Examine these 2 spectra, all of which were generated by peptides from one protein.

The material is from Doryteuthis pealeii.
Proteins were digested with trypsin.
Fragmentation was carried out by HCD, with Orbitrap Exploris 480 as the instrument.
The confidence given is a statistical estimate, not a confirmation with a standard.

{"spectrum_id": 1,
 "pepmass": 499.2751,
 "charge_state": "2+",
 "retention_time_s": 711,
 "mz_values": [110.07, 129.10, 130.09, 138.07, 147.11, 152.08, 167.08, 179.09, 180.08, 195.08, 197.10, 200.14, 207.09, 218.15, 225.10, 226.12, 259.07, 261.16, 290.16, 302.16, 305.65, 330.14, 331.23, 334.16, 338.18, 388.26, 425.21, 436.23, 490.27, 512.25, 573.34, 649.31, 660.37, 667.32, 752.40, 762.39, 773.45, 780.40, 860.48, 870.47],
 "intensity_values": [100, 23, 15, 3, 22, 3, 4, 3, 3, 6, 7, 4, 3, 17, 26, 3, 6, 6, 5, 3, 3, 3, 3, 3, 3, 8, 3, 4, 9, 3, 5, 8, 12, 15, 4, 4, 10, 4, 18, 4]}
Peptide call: HSISGQGLAK (confidence 0.99)
Peak annotations:
m/z 110.07: Imm-H
m/z 225.10: b2
m/z 129.10: y1-H2O
m/z 147.11: y1
m/z 860.48: y9
m/z 218.15: y2
m/z 667.32: b7
m/z 130.09: y1-NH3
m/z 660.37: y7
m/z 773.45: y8
m/z 490.27: precursor-H2O++
m/z 388.26: y4
m/z 649.31: b7-H2O
m/z 197.10: a2
m/z 573.34: y6
m/z 780.40: b8
m/z 752.40: a8
m/z 200.14: y2-H2O
m/z 762.39: b8-H2O
m/z 338.18: b3
m/z 207.09: b2-H2O
m/z 425.21: b4
m/z 334.16: b7++
m/z 305.65: b6++
m/z 331.23: y3
m/z 330.14: int(SGQG)

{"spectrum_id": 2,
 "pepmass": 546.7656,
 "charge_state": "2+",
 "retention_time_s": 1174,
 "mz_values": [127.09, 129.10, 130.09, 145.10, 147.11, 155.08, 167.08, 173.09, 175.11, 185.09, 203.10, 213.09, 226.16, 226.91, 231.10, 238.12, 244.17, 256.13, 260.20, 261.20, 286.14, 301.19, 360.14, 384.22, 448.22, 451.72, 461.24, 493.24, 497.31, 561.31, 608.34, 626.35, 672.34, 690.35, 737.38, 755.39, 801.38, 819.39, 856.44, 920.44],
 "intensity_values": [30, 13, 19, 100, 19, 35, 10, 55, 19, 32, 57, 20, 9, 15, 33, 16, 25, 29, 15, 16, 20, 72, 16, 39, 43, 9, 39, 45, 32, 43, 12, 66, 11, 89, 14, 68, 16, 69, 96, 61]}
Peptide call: ATTEEIM[+15.9949]GPK (confidence 0.99)
Peak annotations:
m/z 145.10: a2
m/z 856.44: y8-CH4SO
m/z 690.35: y6
m/z 301.19: y3
m/z 819.39: y7
m/z 755.39: y7-CH4SO
m/z 626.35: y6-CH4SO
m/z 920.44: y8
m/z 203.10: int(TT)
m/z 173.09: b2
m/z 561.31: y5
m/z 448.22: y4
m/z 384.22: y4-CH4SO
m/z 155.08: b2-H2O
m/z 231.10: int(TE)
m/z 497.31: y5-CH4SO
m/z 185.09: int(TT-H2O)
m/z 256.13: b3-H2O
m/z 244.17: y2
m/z 213.09: int(TE-H2O)
m/z 147.11: y1
m/z 175.11: int(TT-CO)
m/z 130.09: y1-NH3
m/z 801.38: y7-H2O
m/z 360.14: int(TEE)
m/z 129.10: y1-H2O
m/z 672.34: y6-H2O
m/z 226.16: y2-H2O
m/z 451.72: y8-H2O++

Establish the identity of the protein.
Clathrin assembly protein AP180 (AP180, Q9U6M6).

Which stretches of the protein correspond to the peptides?
HSISGQGLAK (15-24), ATTEEIMGPK (29-38).

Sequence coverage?
That is 20 of 751 residues, so 3%.